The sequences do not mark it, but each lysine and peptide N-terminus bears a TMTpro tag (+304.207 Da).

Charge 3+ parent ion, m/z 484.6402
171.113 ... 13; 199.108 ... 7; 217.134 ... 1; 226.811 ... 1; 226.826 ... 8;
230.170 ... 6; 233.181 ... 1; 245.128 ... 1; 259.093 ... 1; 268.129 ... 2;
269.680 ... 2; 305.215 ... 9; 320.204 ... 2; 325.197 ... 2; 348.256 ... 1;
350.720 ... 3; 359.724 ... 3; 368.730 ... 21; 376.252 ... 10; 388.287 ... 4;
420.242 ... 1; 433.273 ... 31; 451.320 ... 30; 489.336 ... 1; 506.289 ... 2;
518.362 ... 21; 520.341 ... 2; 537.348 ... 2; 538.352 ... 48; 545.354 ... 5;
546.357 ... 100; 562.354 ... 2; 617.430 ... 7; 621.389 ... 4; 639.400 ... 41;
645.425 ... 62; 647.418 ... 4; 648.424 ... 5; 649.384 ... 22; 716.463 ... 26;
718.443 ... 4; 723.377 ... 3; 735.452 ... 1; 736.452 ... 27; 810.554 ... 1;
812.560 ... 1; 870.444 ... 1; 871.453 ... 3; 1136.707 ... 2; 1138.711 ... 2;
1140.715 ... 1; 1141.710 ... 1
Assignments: 451.320 -> y1 | 538.352 -> y2 | 269.680 -> y2++ | 639.400 -> y3 | 320.204 -> y3++ | 736.452 -> y4 | 368.730 -> y4++ | 376.252 -> b1 | 433.273 -> b2 | 546.357 -> b3 | 645.425 -> b4 | 716.463 -> b5 | 520.341 -> y2-H2O | 621.389 -> y3-H2O | 718.443 -> y4-H2O | 359.724 -> y4-H2O++ | 348.256 -> a1 | 518.362 -> a3 | 617.430 -> a4 | 171.113 -> int. GL | 199.108 -> int. PT | 305.215 -> tag ion
Suggested sequence: AGLVAPTSK - 99%
Mods: only the fixed ones; Elemental formula: C53[13C]14H116N12[15N]4O18; Error: -1.2 ppm; Cleavages seen: 8 of 8; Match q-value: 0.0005; Measured neutral mass: 1450.899 Da; Residues whose order the peaks leave open: none

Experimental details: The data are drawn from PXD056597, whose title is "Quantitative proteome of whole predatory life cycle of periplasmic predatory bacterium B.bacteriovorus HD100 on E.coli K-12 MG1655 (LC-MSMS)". Sample: Bdellovibrio bacteriovorus HD100. Proteolysis: trypsin. The instrument in this experiment was Orbitrap Fusion Lumos.